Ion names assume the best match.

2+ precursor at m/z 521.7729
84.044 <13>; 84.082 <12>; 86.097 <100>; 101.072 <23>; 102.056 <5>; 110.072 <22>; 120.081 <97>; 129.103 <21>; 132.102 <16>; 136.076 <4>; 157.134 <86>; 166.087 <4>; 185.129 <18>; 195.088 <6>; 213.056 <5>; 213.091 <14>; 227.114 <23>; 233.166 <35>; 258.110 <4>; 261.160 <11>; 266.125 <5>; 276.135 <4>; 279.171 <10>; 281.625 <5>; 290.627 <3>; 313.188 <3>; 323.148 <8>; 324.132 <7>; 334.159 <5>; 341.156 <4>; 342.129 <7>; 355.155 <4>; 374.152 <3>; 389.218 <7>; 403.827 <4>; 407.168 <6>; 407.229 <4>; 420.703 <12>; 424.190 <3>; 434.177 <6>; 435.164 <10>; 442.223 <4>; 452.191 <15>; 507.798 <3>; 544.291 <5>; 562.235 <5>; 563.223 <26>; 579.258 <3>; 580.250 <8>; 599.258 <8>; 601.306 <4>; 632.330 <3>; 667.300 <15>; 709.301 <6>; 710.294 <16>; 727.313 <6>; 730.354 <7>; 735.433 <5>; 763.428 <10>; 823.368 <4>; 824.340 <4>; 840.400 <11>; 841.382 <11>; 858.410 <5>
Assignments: 132.102: y1 +L | 279.171: y2 +F | 407.229: y3 +Q | 544.291: y4 +H | 601.306: y5 +G | 730.354: y6 +E | 858.410: y7 +Q | 185.129: b2 +AL | 313.188: b3 +Q | 261.160: y2-H2O | 389.218: y3-H2O | 840.400: y7-H2O | 841.382: y7-NH3 | 420.703: y7-H2O(2+) | 157.134: a2 | 195.088: internal GH | 258.110: internal QE | 266.125: internal HQ | 276.135: internal QF | 323.148: internal GHQ | 324.132: internal EGH | 452.191: internal QEGH | 84.044: immonium E-H2O | 86.097: immonium L/I | 101.072: immonium Q | 102.056: immonium E | 110.072: immonium H | 120.081: immonium F
Top hit: ALQEGHQFL [99%]
Modifications: none | Molecular formula: C47H71N13O14 | Intensity explained: 63% | Measured neutral mass: 1041.531 Da

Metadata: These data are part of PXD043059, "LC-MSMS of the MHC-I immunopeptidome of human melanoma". Species sampled: Homo sapiens. The sample: extract: MHC class I immunoprecipitated peptides. The peptides went into the measurement without being digested by a protease. MS/MS acquired on orbitrap.